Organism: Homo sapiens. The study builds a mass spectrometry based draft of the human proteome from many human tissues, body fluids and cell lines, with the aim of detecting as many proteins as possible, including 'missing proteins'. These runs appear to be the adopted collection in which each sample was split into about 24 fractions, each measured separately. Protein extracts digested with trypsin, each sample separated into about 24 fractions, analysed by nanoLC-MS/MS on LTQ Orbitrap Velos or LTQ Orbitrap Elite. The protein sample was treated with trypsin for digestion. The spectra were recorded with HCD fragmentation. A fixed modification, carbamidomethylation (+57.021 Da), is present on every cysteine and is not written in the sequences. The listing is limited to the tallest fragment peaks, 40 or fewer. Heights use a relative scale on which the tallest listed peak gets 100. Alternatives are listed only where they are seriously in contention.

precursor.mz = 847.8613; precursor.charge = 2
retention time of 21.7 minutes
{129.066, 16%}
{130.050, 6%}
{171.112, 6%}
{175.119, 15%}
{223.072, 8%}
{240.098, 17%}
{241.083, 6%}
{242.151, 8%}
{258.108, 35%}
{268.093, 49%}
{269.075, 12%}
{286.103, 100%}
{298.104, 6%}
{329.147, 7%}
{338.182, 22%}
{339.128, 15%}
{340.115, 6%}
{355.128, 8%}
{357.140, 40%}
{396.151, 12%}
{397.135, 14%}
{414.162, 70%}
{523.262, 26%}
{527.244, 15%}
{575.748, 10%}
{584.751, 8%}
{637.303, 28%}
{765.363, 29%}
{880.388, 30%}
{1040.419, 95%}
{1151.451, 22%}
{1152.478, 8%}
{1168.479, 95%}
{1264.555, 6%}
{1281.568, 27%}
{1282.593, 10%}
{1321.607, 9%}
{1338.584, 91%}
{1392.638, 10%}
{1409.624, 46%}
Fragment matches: 175.12 -> y1 +R | 338.18 -> y2 +Y | 523.26 -> y4 +GQ | 637.30 -> y5 +N | 765.36 -> y6 +Q | 880.39 -> y7 +D | 1040.42 -> y8 +C | 1168.48 -> y9 +Q | 1281.57 -> y10 +L | 1338.58 -> y11 +G | 1409.62 -> y12 +A | 286.10 -> b2 +[+42.0106]-NE | 357.14 -> b3 +A | 414.16 -> b4 +G | 527.24 -> b5 +L | 1151.45 -> y9-NH3 | 268.09 -> b2-H2O | 269.08 -> b2-NH3 | 339.13 -> b3-H2O | 340.12 -> b3-NH3 | 396.15 -> b4-H2O | 397.14 -> b4-NH3 | 129.07 -> a1 | 258.11 -> a2 | 329.15 -> a3 | 171.11 -> int. GL | 242.15 -> int. LQ
Proposed sequence: [+42.0106]-NEAGLQCDQNGQYR
Confidence in the match: 99%
Alternatives: n/a
Mods: acetylation on the N-terminus
Elemental formula: C67H103N23O27S
Calculated monoisotopic mass: 1693.7114 Da
Mass error: -2.0 ppm
Bonds covered: 11 of 13
Source protein: Thyroglobulin (TG, P01266)
Protein's organism: Homo sapiens
Order not fixed by the main ion series: N1-E2, G11-Q12